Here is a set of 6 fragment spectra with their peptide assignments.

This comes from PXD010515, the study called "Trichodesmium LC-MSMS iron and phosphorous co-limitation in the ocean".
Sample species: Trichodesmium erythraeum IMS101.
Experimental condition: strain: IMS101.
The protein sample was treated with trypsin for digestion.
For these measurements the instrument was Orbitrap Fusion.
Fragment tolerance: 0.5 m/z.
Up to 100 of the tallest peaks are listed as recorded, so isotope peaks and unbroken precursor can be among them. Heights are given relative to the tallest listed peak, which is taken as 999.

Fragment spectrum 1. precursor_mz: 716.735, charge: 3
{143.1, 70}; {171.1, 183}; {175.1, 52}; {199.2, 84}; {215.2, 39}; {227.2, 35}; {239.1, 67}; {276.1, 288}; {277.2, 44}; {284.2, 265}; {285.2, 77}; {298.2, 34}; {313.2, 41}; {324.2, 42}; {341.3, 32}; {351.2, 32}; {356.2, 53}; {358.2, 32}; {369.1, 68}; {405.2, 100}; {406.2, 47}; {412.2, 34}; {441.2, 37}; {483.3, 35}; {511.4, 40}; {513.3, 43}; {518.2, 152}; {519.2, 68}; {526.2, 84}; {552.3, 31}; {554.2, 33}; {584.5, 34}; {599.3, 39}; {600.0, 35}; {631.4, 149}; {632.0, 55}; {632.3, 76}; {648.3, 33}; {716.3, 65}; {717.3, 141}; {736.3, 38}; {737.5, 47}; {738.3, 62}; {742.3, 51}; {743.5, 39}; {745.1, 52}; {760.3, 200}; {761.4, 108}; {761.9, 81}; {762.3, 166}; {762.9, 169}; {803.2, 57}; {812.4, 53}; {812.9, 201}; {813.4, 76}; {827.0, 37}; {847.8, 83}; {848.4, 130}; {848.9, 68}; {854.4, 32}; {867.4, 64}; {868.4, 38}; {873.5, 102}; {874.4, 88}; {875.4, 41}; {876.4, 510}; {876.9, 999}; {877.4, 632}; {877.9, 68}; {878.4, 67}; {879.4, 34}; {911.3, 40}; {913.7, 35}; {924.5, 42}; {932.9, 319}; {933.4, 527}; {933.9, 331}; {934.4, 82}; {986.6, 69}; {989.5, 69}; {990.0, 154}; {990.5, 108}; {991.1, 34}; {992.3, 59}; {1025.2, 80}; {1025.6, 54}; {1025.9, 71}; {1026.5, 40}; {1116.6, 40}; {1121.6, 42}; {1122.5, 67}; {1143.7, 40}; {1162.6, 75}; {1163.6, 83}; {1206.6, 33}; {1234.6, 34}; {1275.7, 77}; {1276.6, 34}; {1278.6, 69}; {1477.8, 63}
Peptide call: VAILGATGAVGTELLELLETR + a sodium ion in place of a proton (+21.982 Da) (site open)
Match confidence: 90%
Competing matches: none in contention
Fragment annotation: 143.1: a2 | 171.1: b2 | 175.1: y1 | 199.2: b4++ | 276.1: y2 | 284.2: b3 | 405.2: y3 | 518.2: y4 | 519.2: y4 M+1 | 631.4: y5 | 742.3: y6-H2O | 760.3: y6 | 761.4: y6 M+1 | 762.3: y14++ | 812.9: y15++ | 848.4: y16++ | 873.5: y7 | 876.9: y17++ | 933.4: y18++ | 986.6: y8 | 990.0: y19++ | 1025.2: y20++ | 1162.6: b13 | 1275.7: b14 | 1276.6: b14 M+1

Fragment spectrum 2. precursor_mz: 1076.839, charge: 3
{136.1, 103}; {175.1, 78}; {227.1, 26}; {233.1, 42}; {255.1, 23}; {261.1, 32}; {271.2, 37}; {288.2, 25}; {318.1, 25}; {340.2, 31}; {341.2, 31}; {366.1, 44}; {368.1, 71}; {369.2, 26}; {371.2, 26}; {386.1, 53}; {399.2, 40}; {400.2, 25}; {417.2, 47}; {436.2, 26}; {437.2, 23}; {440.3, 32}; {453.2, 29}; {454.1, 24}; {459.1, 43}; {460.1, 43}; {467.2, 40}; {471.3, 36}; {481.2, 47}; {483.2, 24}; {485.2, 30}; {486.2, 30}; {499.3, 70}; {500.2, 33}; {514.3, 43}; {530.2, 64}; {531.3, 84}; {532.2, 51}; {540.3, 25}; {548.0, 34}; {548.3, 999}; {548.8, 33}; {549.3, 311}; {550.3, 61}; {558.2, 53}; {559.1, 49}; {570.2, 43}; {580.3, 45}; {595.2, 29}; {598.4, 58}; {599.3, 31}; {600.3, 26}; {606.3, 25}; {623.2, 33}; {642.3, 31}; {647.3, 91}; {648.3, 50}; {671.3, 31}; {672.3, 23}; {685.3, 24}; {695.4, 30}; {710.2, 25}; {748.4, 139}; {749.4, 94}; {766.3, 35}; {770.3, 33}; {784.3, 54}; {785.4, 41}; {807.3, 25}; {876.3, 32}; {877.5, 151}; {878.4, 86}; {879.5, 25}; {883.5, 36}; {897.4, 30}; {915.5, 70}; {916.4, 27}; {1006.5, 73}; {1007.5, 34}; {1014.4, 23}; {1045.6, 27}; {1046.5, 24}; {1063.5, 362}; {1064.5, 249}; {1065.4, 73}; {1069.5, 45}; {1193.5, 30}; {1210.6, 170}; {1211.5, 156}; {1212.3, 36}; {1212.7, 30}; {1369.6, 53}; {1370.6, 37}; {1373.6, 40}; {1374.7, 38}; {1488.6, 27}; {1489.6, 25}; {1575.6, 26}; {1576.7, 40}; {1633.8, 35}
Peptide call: GGLSALVDAM(ox)VDSQEYSDYFGEETVPYLR picked at isotope +1
Match confidence: 90%
Competing matches: none in contention
Fragment annotation: 136.1: immonium Y | 175.1: y1 | 271.2: y2-NH3 | 288.2: y2 | 368.1: b5-H2O | 386.1: b5 | 499.3: b6 | 531.3: y4-NH3 | 548.3: y4 | 580.3: b7-H2O | 598.4: b7 | 647.3: y5 | 648.3: y5 M+1 | 695.4: b8-H2O | 748.4: y6 | 784.3: b9 | 877.5: y7 | 878.4: y7 M+1 | 1006.5: y8 | 1007.5: y8 M+1 | 1045.6: y9-H2O | 1063.5: y9 | 1064.5: y9 M+1 | 1210.6: y10 | 1211.5: y10 M+1 | 1373.6: y11 | 1374.7: y11 M+1 | 1488.6: y12 | 1575.6: y13

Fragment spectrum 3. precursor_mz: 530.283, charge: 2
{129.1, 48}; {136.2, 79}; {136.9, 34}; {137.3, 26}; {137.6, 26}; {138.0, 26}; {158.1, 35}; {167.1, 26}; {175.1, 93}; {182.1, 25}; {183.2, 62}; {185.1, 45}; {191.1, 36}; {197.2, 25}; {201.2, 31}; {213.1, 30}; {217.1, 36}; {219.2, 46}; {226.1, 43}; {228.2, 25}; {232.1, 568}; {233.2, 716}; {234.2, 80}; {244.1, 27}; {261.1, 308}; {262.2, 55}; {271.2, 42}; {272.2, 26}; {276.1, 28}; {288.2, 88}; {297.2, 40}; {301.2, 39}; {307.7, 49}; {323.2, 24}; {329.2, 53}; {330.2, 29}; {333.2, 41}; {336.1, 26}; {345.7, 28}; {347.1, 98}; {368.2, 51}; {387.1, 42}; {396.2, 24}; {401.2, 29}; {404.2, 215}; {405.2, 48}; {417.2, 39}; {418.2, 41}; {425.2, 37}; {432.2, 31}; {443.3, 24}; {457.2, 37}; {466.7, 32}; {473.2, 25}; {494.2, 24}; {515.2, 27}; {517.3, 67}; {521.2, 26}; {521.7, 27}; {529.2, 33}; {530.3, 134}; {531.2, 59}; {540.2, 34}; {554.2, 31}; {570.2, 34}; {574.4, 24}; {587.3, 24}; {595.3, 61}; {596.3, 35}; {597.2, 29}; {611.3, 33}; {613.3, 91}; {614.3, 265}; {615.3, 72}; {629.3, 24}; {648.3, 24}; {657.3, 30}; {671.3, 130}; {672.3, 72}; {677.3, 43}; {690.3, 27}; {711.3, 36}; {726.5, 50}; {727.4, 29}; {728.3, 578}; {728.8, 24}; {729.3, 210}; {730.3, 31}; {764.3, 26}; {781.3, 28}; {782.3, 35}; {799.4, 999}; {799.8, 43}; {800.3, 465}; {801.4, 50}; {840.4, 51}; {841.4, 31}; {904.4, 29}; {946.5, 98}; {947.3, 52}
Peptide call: LFAGGPIGN(deam)GR
Match confidence: 98%
Competing matches: none in contention
Fragment annotation: 158.1: y1-NH3 | 175.1: y1 | 232.1: y2 | 233.2: a2 | 261.1: b2 | 329.2: y3-H2O | 347.1: y3 | 387.1: y4-NH3 | 404.2: y4 | 405.2: y4 M+1 | 517.3: y5 | 614.3: y6 | 615.3: y6 M+1 | 671.3: y7 | 672.3: y7 M+1 | 711.3: y8-NH3 | 728.3: y8 | 782.3: y9-NH3 | 799.4: y9 | 946.5: y10 | 947.3: y10 M+1

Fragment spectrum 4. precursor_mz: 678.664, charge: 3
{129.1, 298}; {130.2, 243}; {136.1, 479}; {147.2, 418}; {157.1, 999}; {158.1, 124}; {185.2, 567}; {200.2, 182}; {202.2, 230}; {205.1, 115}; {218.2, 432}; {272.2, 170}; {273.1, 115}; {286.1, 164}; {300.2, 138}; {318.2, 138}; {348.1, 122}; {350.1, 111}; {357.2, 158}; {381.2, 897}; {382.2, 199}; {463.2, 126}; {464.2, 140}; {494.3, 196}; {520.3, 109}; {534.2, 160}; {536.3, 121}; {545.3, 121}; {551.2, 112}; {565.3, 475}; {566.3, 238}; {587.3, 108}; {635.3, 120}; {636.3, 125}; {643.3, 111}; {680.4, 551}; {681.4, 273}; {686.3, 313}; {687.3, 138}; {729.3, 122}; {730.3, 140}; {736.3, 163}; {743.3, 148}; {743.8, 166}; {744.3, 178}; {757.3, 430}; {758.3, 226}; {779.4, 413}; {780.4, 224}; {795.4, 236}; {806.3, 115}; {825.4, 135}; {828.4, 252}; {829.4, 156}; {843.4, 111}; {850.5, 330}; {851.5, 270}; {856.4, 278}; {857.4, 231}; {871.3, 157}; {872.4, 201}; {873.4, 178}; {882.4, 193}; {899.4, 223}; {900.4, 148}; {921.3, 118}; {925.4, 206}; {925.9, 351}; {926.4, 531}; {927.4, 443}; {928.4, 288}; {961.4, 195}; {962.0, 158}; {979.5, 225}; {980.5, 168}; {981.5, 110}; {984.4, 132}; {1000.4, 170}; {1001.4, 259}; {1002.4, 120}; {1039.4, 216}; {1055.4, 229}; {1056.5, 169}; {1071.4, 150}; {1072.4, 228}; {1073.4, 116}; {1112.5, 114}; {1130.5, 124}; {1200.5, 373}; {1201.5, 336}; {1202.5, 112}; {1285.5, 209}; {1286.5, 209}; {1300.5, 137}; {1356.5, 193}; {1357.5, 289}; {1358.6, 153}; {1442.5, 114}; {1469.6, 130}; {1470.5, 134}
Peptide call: LASNYDAVAQEAVDAIYAK + a sodium ion in place of a proton (+21.982 Da) (site open)
Match confidence: 90%
Competing matches: none in contention
Fragment annotation: 129.1: y1-H2O | 136.1: immonium Y | 147.2: y1 | 157.1: a2 | 185.2: b2 | 218.2: y2 | 272.2: b3 | 381.2: y3 | 382.2: y3 M+1 | 464.2: b9++ | 494.3: y4 | 565.3: y5 | 566.3: y5 M+1 | 686.3: b6 | 687.3: b6 M+1 | 729.3: a7 | 743.8: y14++ | 757.3: b7 | 758.3: b7 M+1 | 779.4: y7 | 780.4: y7 M+1 | 825.4: y15++ | 828.4: a8 | 850.5: y8 | 856.4: b8 | 882.4: y16++ | 925.9: y17++ | 979.5: y9 | 980.5: y9 M+1 | 1055.4: b10 | 1056.5: b10 M+1 | 1469.6: b14 | 1470.5: b14 M+1

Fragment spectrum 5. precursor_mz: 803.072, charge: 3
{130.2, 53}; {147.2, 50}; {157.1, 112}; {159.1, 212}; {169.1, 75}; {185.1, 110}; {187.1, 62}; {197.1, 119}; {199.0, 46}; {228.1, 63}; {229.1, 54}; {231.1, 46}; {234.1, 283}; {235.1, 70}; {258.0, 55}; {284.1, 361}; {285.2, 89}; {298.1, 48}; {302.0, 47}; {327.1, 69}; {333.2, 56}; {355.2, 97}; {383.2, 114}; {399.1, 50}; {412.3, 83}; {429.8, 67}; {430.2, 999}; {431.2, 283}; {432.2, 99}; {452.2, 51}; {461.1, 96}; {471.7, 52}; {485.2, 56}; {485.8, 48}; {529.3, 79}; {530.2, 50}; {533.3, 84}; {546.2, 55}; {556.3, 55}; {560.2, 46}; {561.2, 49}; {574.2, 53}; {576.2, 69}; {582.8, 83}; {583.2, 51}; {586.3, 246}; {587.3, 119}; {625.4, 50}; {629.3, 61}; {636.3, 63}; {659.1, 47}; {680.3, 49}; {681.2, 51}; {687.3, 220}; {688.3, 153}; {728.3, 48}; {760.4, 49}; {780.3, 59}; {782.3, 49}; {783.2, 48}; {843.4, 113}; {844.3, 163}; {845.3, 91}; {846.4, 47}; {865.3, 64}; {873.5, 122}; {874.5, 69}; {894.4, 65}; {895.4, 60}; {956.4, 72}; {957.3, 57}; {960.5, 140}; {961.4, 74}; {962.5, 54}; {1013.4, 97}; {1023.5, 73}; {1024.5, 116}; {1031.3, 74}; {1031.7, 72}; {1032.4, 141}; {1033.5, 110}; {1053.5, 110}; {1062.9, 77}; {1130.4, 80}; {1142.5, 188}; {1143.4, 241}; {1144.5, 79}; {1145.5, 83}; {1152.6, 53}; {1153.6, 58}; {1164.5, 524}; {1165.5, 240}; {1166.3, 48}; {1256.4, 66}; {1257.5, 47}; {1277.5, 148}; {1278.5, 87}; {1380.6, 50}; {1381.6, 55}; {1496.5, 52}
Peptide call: SPVVTEDDIADIVASWTGVPVSK + a sodium ion in place of a proton (+21.982 Da) (site open)
Match confidence: 90%
Competing matches: none in contention
Fragment annotation: 147.2: y1 | 157.1: a2 | 159.1: immonium W | 185.1: b2 | 234.1: y2 | 284.1: b3 | 333.2: y3 | 355.2: a4 | 383.2: b4 | 412.3: y4-H2O | 430.2: y4 | 431.2: y4 M+1 | 529.3: y5 | 582.8: b11++ | 586.3: y6 | 587.3: y6 M+1 | 687.3: y7 | 728.3: b7 | 843.4: b8 | 873.5: y8 | 874.5: y8 M+1 | 956.4: b9 | 960.5: y9 | 961.4: y9 M+1 | 1013.4: y19++ or y10-H2O | 1031.7: y10 | 1053.5: y20-H2O++ | 1164.5: b11 | 1165.5: b11 M+1 | 1277.5: b12 | 1278.5: b12 M+1 | 1380.6: y13

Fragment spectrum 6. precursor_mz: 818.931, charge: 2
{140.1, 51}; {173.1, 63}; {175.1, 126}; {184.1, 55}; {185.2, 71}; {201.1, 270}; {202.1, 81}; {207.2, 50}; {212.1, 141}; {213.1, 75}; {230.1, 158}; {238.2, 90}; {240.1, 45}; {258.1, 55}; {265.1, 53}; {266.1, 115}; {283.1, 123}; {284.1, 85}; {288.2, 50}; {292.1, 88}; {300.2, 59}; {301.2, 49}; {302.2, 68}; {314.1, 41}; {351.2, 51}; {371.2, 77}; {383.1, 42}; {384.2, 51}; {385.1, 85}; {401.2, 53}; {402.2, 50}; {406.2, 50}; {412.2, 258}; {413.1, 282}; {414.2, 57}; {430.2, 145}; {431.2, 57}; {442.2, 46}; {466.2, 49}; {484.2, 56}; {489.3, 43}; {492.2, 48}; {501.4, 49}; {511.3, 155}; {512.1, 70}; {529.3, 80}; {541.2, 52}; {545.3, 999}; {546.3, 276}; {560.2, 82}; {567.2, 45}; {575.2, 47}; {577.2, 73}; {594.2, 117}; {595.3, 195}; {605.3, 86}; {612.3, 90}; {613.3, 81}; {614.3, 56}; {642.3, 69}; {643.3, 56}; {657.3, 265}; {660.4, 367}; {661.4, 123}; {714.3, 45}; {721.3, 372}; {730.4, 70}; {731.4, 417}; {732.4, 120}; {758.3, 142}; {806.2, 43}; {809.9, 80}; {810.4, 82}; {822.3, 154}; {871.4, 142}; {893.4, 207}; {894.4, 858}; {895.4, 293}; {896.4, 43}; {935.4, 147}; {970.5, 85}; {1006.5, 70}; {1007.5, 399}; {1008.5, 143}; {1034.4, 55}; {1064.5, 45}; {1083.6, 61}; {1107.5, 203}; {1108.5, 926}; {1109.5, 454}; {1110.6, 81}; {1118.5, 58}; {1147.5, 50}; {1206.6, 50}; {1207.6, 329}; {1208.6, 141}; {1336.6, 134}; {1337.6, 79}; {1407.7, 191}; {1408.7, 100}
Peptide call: QTAEVTIYAN(deam)GTVIR
Match confidence: 85%
Competing matches: something else (15%)
Fragment annotation: 175.1: y1 | 212.1: b2-H2O | 230.1: b2 | 283.1: b3-H2O | 288.2: y2 | 301.2: b3 | 412.2: b4-H2O | 413.1: b4-NH3 | 414.2: b4-NH3 M+1 | 430.2: b4 | 431.2: b4 M+1 | 501.4: a5 | 511.3: b5-H2O | 529.3: b5 | 545.3: y5 | 546.3: y5 M+1 | 612.3: b6-H2O | 642.3: y6-H2O | 660.4: y6 | 661.4: y6 M+1 | 714.3: y7-NH3 | 731.4: y7 | 732.4: y7 M+1 | 809.9: parent-H2O++ | 894.4: y8 | 895.4: y8 M+1 | 1007.5: y9 | 1008.5: y9 M+1 | 1064.5: a10 | 1108.5: y10 | 1109.5: y10 M+1 | 1207.6: y11 | 1208.6: y11 M+1 | 1336.6: y12 | 1337.6: y12 M+1 | 1407.7: y13 | 1408.7: y13 M+1